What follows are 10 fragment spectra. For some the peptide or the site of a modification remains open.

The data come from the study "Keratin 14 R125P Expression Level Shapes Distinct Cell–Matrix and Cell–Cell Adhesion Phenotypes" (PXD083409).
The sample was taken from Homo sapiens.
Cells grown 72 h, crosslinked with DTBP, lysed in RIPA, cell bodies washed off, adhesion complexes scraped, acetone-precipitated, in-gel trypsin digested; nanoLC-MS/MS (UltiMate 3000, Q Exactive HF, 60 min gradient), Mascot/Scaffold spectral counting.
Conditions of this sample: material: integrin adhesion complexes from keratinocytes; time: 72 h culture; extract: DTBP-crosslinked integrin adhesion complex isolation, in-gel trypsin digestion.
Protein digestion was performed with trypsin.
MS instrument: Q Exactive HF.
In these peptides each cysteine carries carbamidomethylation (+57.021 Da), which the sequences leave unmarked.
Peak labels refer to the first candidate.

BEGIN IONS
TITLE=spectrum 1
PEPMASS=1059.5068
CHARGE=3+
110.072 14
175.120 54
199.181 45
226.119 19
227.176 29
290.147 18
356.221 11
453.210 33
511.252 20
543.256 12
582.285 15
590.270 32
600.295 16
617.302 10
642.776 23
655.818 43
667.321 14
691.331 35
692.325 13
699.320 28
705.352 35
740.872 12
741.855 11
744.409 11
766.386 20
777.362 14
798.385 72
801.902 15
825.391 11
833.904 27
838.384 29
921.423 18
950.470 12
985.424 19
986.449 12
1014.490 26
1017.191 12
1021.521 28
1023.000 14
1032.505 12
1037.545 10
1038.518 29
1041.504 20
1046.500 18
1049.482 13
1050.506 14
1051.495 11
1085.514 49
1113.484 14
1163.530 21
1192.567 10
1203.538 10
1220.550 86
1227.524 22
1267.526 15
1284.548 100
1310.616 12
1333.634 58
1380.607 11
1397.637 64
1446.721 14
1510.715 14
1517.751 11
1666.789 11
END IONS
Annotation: y1 at 175.120, y2 at 290.147, y3 at 453.210, y4 at 590.270, y6 at 838.384, y7 at 985.424, y8 at 1113.484, y9 at 1227.524, y10 at 1284.548, y10++ at 642.776, y11 at 1397.637, y11++ at 699.320, y12 at 1510.715, y18++ at 1046.500, b2 at 227.176, b3 at 356.221, b9 at 1085.514, b9++ at 543.256, b11 at 1310.616, b11++ at 655.818, b12++ at 705.352, b13++ at 740.872, b14++ at 798.385, b15 at 1666.789, b15++ at 833.904, y7-CH4SO at 921.423, y8-CH4SO at 1049.482, y9-CH4SO at 1163.530, y10-CH4SO at 1220.550, y10-NH3 at 1267.526, y11-CH4SO at 1333.634, y11-NH3 at 1380.607, y11-CH4SO++ at 667.321, y12-CH4SO at 1446.721, y13-CH4SO at 1517.751, b15-NH3++ at 825.391, a2 at 199.181, internal-PQ at 226.119, internal-PQVAD at 511.252, imm. H at 110.072
Proposed sequence: LLEMNLM(diox)HAPQVADAILGNQM(ox)FTHYDR - low, 45%; alternatively LLEM(diox)NLMHAPQVADAILGNQM(ox)FTHYDR - low, 40%
Localization is not certain.
Precursor neutral mass: 3175.499 Da

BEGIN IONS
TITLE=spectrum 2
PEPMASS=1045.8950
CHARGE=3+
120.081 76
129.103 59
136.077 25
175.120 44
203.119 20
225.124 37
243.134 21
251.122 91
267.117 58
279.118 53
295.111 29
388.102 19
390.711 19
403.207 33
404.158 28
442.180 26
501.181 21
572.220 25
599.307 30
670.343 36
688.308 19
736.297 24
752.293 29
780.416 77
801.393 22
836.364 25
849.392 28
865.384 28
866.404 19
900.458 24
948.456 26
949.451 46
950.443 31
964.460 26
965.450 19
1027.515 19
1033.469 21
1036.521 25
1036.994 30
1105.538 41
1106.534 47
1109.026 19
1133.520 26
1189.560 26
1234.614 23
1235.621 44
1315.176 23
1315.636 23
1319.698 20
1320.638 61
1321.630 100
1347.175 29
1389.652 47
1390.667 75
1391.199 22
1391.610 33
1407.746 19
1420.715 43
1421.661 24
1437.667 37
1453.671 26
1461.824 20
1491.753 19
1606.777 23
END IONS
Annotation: y6 at 780.416, y6++ at 390.711, y13 at 1407.746, y25++ at 1347.175, y1-H2O at 129.103, y25-CH4SO++ at 1315.176
Proposed sequence: KLISPESTVM(ox)LLEAQAATGGIIDPHRNEK isolated at M+1 - low, 60%; alternatively another sequence or form - low, 40%
Precursor neutral mass: 3134.663 Da (M+1 peak)

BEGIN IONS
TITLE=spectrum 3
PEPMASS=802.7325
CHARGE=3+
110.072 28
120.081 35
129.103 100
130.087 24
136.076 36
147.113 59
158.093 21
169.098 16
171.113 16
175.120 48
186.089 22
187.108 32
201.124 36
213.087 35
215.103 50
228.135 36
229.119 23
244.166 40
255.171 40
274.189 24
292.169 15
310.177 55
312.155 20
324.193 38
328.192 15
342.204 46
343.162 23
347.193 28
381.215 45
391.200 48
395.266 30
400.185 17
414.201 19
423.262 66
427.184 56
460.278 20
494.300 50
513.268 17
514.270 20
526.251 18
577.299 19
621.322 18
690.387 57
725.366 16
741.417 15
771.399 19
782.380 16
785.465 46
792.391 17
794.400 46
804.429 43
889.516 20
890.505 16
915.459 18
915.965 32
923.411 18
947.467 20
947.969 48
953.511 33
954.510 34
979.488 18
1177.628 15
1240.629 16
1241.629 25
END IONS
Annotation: y1 at 147.113, y2 at 244.166, y3 at 391.200, y10 at 1240.629, y16++ at 947.467, b2 at 215.103, b5 at 513.268, y1-H2O at 129.103, y1-NH3 at 130.087, y12-H2O++ at 725.366, y16-CH4SO++ at 915.459, b3-H2O at 310.177, a2 at 187.108, internal-PDV at 312.155, internal-DIN at 343.162, internal-DVQG at 400.185, internal-DINA at 414.201, internal-PDVD at 427.184, internal-PDVDV at 526.251, imm. H at 110.072, y16-CH4SO++ isotope at 915.965
Proposed sequence: VDINAPDVDVQGPDW(ox)HLKM(ox)PK - very low, 30%; alternatively another sequence or form - medium, 70%
Precursor neutral mass: 2405.176 Da

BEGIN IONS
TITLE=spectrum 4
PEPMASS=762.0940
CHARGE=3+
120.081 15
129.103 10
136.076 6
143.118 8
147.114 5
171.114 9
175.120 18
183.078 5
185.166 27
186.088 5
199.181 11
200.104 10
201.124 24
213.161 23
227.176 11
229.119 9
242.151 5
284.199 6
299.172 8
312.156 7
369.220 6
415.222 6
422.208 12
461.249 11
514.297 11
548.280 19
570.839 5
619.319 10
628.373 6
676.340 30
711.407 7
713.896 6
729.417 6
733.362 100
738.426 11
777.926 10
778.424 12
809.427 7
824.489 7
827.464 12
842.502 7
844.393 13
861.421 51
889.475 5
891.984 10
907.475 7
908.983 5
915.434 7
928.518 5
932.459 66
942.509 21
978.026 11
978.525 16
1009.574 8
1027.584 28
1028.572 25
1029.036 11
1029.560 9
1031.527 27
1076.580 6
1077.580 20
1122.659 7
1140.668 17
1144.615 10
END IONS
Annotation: y1 at 147.114, y1-H2O at 129.103, imm. F at 120.081
Proposed sequence: KGLPDQELFSLNEGVRQLLK - very low, 15%; alternatively QTLEKENADLAGELRVLGQAK isolated at M+1 - very low, 10%; alternatively QTLEKEN(deam)ADLAGELRVLGQAK - very low, 10%; alternatively another sequence or form - medium, 65%
Precursor neutral mass: 2283.260 Da

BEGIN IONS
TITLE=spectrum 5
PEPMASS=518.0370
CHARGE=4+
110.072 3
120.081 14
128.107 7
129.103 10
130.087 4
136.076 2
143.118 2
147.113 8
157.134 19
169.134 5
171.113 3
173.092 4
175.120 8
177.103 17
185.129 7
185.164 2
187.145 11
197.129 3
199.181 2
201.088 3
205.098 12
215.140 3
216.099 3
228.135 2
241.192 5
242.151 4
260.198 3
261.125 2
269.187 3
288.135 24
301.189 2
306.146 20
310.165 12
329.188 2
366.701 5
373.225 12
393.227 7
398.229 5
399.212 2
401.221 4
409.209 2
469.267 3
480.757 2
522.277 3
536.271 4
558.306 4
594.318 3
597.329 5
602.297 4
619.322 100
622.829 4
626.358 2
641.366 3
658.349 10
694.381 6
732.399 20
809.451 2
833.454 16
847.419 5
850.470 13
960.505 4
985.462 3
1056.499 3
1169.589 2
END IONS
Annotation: y1 at 175.120, y3 at 399.212, y4 at 536.271, y6 at 732.399, y6++ at 366.701, y7 at 847.419, y8 at 960.505, y8++ at 480.757, y11++ at 594.318, b2 at 269.187, b3 at 398.229, b4 at 469.267, b5 at 597.329, a1 at 128.107, a2 at 241.192, imm. H at 110.072
Proposed sequence: (ac)-LLEAQIATGGIIDPVHSHR - fairly high, 90%
Precursor mass error: +6.0 ppm; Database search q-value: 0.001; Precursor neutral mass: 2068.119 Da

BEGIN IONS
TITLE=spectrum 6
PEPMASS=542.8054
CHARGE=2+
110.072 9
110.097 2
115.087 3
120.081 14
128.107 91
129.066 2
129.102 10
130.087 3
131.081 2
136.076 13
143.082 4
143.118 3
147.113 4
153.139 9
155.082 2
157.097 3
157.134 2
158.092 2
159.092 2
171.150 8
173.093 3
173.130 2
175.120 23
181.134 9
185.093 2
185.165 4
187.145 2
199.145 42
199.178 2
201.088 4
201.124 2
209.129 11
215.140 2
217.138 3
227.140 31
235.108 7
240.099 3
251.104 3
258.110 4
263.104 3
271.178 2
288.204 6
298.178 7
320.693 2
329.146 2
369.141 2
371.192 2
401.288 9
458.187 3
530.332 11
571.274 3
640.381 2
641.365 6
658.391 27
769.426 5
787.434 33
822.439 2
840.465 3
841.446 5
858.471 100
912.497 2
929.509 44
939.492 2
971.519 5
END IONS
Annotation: y1 at 175.120, y2 at 288.204, y3 at 401.288, y4 at 530.332, y5 at 658.391, y6 at 787.434, y7 at 858.471, y8 at 929.509, b2 at 227.140, b3 at 298.178, y1-NH3 at 158.092, y2-NH3 at 271.178, y5-H2O at 640.381, y5-NH3 at 641.365, y5-H2O++ at 320.693, y6-H2O at 769.426, y7-H2O at 840.465, y7-NH3 at 841.446, b2-H2O at 209.129, a1 at 128.107, a2 at 199.145, internal-AA-CO at 115.087, internal-AA at 143.082, internal-AE-CO at 173.093, internal-AE at 201.088, internal-EQ-H2O at 240.099, internal-EQ at 258.110, internal-AEQ at 329.146, internal-QEL at 371.192, internal-AEQE at 458.187
Proposed sequence: (ac)-LAAEQELIR - medium, 75%; alternatively another sequence or form - very low, 25%
Precursor neutral mass: 1083.596 Da

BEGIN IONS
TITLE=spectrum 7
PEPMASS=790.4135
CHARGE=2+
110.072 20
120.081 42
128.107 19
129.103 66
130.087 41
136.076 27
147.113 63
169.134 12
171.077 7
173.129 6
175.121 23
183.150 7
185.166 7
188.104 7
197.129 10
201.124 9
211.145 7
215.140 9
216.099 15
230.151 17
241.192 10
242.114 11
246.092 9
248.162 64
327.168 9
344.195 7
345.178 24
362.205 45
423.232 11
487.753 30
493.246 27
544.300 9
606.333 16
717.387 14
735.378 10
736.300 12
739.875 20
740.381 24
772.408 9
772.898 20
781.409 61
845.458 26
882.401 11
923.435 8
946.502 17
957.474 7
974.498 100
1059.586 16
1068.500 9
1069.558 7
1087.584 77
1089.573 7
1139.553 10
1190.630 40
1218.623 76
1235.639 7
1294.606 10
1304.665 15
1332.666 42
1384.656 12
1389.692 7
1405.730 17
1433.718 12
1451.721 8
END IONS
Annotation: y1 at 147.113, y2 at 248.162, y3 at 362.205, y4 at 493.246, y5 at 606.333, y6 at 735.378, b6 at 845.458, b6++ at 423.232, b7 at 974.498, b7++ at 487.753, b8 at 1087.584, b8++ at 544.300, b9 at 1218.623, b10 at 1332.666, b11 at 1433.718, y1-H2O at 129.103, y1-NH3 at 130.087, y2-H2O at 230.151, y3-H2O at 344.195, y3-NH3 at 345.178, y10-NH3 at 1294.606, b7-NH3 at 957.474, a1 at 128.107, a2 at 241.192, a7 at 946.502, a8 at 1059.586, a9 at 1190.630, a10 at 1304.665, a11 at 1405.730, p-H2O++ at 781.409, internal-NT-CO at 188.104, internal-NT at 216.099, internal-MN at 246.092, imm. Y at 136.076
Proposed sequence: (ac)-LLREYQELMNTK - very low, 35%; alternatively another sequence or form - medium, 65%
Precursor neutral mass: 1578.812 Da

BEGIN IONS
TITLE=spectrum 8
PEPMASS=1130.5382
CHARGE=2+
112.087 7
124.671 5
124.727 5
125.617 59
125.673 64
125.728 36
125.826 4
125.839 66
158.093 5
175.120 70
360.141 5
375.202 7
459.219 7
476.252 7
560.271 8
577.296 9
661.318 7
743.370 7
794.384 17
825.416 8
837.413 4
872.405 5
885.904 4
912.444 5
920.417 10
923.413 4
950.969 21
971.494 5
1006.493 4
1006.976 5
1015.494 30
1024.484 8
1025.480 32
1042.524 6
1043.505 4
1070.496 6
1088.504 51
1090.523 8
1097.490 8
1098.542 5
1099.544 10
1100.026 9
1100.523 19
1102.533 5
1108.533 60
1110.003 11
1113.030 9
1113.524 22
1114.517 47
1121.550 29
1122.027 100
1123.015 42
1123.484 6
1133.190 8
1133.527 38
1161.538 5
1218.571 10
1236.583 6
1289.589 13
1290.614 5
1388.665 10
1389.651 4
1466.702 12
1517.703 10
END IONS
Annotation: y1 at 175.120, y6 at 794.384, y7 at 923.413, y8 at 1024.484, y9 at 1161.538, y10 at 1218.571, y11 at 1289.589, y12 at 1388.665, y13 at 1517.703, y14++ at 837.413, y16++ at 950.969, y17++ at 1015.494, b3 at 360.141, b6 at 743.370, b7 at 872.405, b8 at 971.494, b9 at 1042.524, b10 at 1099.544, b11 at 1236.583, b13 at 1466.702, y1-NH3 at 158.093, y15-NH3++ at 885.904, y17-H2O++ at 1006.493, y17-NH3++ at 1006.976, b9-NH3 at 1025.480, p-H2O++ at 1121.550, p-NH3++ at 1122.027, imm. R-NH3 at 112.087
Proposed sequence: TEELNREVAGHTEQLQM(diox)SR - fairly high, 85%; alternatively another sequence or form - very low, 15%
Precursor mass error: +3.0 ppm; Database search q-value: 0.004; Precursor neutral mass: 2259.062 Da

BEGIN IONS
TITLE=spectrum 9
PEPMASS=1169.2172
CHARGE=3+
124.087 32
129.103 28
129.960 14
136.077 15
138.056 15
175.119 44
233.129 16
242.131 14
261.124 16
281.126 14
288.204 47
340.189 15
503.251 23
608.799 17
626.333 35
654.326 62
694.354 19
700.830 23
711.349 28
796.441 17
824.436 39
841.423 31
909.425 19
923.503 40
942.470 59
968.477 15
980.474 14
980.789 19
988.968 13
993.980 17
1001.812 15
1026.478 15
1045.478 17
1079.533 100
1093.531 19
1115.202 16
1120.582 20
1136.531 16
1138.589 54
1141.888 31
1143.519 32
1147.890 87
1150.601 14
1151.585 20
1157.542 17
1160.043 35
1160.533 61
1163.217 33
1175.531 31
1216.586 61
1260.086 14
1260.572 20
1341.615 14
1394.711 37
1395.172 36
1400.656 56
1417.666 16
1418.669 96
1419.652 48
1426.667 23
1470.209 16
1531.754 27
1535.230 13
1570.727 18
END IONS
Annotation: y1 at 175.119, y2 at 288.204, y5 at 694.354, y6 at 841.423, y7 at 942.470, y8 at 1079.533, y9 at 1216.586, y9++ at 608.799, y10 at 1418.669, y11 at 1531.754, b2 at 261.124, b4 at 503.251, b8 at 923.503, b10 at 1138.589, y10-H2O at 1400.656, y10-H2O++ at 700.830, y17-H2O++ at 1175.531, b10-H2O at 1120.582, b18-H2O++ at 1136.531, a2 at 233.129, p-H2O+++ at 1163.217, internal-PIE at 340.189, imm. Y at 136.077
Proposed sequence: YPIEHGIITNW(diox)DDMEKIW(ox)HHTFYNELR - low, 40%; alternatively another sequence or form - low, 60%
Precursor neutral mass: 3504.630 Da

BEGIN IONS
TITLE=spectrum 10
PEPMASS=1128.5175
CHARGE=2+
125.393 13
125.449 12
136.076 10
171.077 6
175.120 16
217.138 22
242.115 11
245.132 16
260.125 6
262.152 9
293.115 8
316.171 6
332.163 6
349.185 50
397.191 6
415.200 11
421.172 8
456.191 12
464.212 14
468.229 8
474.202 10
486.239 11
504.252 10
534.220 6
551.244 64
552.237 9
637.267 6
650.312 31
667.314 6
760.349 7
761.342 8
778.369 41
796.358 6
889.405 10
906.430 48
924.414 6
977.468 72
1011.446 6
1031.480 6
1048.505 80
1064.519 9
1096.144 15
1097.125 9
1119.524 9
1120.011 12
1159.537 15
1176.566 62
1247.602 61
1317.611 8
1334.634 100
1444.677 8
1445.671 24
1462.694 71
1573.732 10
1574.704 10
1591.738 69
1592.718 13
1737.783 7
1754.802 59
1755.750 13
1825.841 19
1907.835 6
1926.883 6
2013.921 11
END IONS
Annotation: y1 at 175.120, y2 at 262.152, y3 at 349.185, y4 at 464.212, y5 at 551.244, y6 at 650.312, y7 at 778.369, y8 at 906.430, y9 at 977.468, y10 at 1048.505, y11 at 1176.566, y12 at 1247.602, y13 at 1334.634, y14 at 1462.694, y15 at 1591.738, y16 at 1754.802, y17 at 1825.841, y18 at 1926.883, b18 at 1907.835, y5-NH3 at 534.220, y7-NH3 at 761.342, y8-NH3 at 889.405, y10-NH3 at 1031.480, y11-NH3 at 1159.537, y13-NH3 at 1317.611, y14-H2O at 1444.677, y14-NH3 at 1445.671, y15-H2O at 1573.732, y15-NH3 at 1574.704, y16-NH3 at 1737.783, p-NH3++ at 1120.011, internal-S(-h2o)T at 171.077, internal-S(-h2o)TA at 242.115, internal-YE at 293.115, internal-YEQ at 421.172, imm. Y at 136.076
Proposed sequence: M(ox)LS(-h2o)TAYEQSAQAAQQVSDSSR - medium, 80%; alternatively another sequence or form - very low, 20%
Precursor neutral mass: 2255.020 Da